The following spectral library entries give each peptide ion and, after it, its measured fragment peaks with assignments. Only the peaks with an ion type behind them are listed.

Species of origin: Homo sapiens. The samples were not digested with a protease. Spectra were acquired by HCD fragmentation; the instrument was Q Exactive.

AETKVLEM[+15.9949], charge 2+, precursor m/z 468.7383
72.081 505 imm V
74.061 261 imm T
84.045 180 imm E-H2O
84.081 532 imm K-NH3
86.097 606 imm L/I
102.055 401 imm E
166.053 741 y1
173.092 999 a2
201.087 624 b2
277.085 295 y2-H2O
295.096 120 y2
408.180 96 y3
436.737 68 parent-CH4SO++
442.305 81 TKVL internal
459.733 105 parent-H2O++
460.226 77 parent-NH3++
511.290 72 b5-H2O
529.299 73 b5
571.346 141 y5-CH4SO
635.345 117 y5
642.386 86 b6
672.394 120 y6-CH4SO
718.378 88 y6-H2O
736.391 583 y6
Posterior probability: 99%